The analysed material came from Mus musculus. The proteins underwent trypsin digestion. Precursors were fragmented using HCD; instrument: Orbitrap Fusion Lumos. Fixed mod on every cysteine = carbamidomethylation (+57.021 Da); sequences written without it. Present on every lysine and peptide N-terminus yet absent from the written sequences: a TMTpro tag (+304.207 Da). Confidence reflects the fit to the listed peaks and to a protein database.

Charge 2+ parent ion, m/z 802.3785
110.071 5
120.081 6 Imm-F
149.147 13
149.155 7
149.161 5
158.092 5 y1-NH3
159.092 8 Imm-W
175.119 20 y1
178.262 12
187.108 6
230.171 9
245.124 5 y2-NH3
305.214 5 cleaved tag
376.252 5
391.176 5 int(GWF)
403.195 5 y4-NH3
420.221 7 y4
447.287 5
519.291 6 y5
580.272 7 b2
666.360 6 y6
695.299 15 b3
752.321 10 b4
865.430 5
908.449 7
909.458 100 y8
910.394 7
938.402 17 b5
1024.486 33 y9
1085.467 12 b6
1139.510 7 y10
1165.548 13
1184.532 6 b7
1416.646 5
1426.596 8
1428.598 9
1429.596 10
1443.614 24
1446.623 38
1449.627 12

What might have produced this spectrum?
CDDGWFVGTSR - 0.99